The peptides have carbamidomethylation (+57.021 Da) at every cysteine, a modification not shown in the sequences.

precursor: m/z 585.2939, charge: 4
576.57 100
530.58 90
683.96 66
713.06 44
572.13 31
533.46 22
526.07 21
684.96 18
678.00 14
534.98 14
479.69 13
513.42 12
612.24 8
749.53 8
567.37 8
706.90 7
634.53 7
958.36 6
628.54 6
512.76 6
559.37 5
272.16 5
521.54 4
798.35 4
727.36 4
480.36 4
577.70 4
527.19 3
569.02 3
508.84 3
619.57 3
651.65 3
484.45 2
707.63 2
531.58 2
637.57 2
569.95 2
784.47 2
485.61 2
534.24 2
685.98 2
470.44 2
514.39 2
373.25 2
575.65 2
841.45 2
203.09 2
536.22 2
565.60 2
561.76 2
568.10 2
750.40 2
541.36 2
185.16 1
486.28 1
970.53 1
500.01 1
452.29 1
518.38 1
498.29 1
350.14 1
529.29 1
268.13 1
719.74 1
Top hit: DSSPVKAGVETTTPSKQSNNKY - 0.99
Modifications: none; Elemental formula: C98H160N28O38; Mass error: +0.7 ppm; Bond coverage: 6 of 21; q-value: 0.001; Measured neutral mass: 2337.146 Da; Order not fixed by the main ion series: D1-S2, P4-V9, E10-T11, P14-Q17, S18-Y22
Fragment annotation: [(272.16, "b3-H2O"), (533.46, "y9^2+"), (572.13, "b17^3+"), (634.53, "y11^2+"), (637.57, "b13^2+"), (683.96, "y19^3+"), (713.06, "y20^3+"), (749.53, "y13^2+")]

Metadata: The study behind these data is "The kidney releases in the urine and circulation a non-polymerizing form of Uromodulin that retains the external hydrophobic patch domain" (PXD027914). Sample organism: Homo sapiens. The sample: method: Orbitrap Fusion Lumos, chymotrypsin digest, CID. Cleavage enzyme: chymotrypsin. Fragmentation mode: CID. The fragment scans are low resolution (about ±0.5 m/z).